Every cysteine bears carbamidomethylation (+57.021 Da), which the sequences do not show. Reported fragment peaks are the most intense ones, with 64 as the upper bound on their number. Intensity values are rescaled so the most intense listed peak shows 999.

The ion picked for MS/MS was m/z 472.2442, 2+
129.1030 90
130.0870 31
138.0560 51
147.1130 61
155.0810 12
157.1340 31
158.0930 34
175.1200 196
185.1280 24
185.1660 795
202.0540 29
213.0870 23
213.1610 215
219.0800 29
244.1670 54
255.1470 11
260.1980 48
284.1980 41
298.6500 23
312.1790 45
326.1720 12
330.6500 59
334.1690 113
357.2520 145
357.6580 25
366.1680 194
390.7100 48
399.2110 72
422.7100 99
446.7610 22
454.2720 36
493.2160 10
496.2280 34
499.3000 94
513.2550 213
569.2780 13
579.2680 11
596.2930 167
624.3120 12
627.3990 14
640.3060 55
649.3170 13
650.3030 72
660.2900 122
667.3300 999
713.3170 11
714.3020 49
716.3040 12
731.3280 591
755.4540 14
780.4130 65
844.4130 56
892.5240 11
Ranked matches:
  VIAM(ox)NSHR [almost certain]
PTMs: oxidation on M4
Molecular formula: C38H66N14O12S
Calculated monoisotopic mass: 942.4705 Da
Precursor mass error: +3.5 ppm
Share of listed intensity explained: 82%
Cleavages seen: 7 of 7
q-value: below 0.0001
Order not fixed by the main ion series: none
Assignments:
mz,ion
667.3300,y6-64
185.1660,a2
731.3280,y6
213.1610,b2
513.2550,y4
175.1200,y1
366.1680,y6^2+
596.2930,y5-64
660.2900,y5
334.1690,y6-64^2+
422.7100,y7^2+
399.2110,y3
780.4130,y7-64
330.6500,y5^2+
844.4130,y7
714.3020,y6-17
390.7100,y7-64^2+
312.1790,y2
284.1980,b3
158.0930,y1-17
496.2280,y4-17
157.1340,internal-IA-28
219.0800,internal-AM(ox)
357.6580,y6-17^2+
185.1280,internal-IA
298.6500,y5-64^2+
713.3170,y6-18

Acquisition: The biological source of the sample is Arabidopsis thaliana. Sample details: strain: Col-0; genotype: wild type; material: seedlings (cotyledons); treatment: none (no lincomycin); time: 6 days after sowing; extract: soluble protein fraction. For digestion, trypsin was used. Recorded on Q Exactive.